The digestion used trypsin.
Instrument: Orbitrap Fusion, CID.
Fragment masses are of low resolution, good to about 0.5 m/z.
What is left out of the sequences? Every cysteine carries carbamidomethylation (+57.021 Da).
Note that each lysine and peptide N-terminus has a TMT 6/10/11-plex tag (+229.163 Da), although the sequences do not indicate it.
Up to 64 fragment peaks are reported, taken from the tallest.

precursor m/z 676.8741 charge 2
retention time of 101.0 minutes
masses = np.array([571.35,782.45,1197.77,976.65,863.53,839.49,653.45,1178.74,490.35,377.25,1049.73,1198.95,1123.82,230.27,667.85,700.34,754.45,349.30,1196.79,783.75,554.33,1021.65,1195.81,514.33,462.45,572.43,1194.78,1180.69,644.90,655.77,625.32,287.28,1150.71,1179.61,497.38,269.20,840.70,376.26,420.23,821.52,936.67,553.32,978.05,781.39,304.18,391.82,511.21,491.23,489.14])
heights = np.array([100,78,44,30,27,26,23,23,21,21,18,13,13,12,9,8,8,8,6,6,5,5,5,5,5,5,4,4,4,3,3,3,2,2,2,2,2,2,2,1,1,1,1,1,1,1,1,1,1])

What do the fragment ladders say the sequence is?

At charge 2+, a precursor m/z of 676.8741 gives a neutral mass of 1351.734 Da.

Beginning at water plus a proton (19.018), read the y ions from the C-terminus:
y2 304.18: +285.16 = a gap consistent with E + R, or V + W
y4 514.33: +210.15 = a gap consistent with L/I + P
y5 571.35: +57.02 = G
y6 700.34: +128.99 = E
y7 863.53: +163.19 = Y
y8 976.65: +113.12 = L/I
What remains between the final y ion and the whole peptide (MH+)? 376.09 = F with the terminal +229.16

b series read N-terminus first; origin at a proton (1.007):
b1 377.25: +376.24 = F with the terminal +229.16
b2 490.35: +113.10 = L/I
b3 653.45: +163.10 = Y
b4 782.45: +129.00 = E
b5 839.49: +57.04 = G
b7 1049.73: +210.24 = a gap consistent with L/I + P
b8 1178.74: +129.01 = E
Last b ion to whole peptide (MH+, less water): 155.99 = R

The steps fix FLYEG[gap 210.24]ER, where a mass stands for residues that they leave open. L stands for leucine or isoleucine, which have the same mass.

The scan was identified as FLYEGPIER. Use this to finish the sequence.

PI accounts for the 210.24 gap (calc. 210.137).
Whole peptide: calculated 1351.734 Da, measured 1351.734.

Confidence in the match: near certain, 99%
Peak annotations:
- y2, 304.18
- y4, 514.33
- y5, 571.35
- y6, 700.34
- y7, 863.53
- y8, 976.65
- b1, 377.25
- b2, 490.35
- b3, 653.45
- b4, 782.45
- b5, 839.49
- b7, 1049.73
- b8, 1178.74
- y2-NH3, 287.28
- y4-NH3, 497.38
- y5-H2O, 553.32
- y5-NH3, 554.33
- a1, 349.30
- a2, 462.45
- a3, 625.32
- a4, 754.45
- a7, 1021.65
- a8, 1150.71
- precursor-H2O++, 667.85
- b2 M+1, 491.23
- y5 M+1, 572.43
- b8 M+1, 1179.61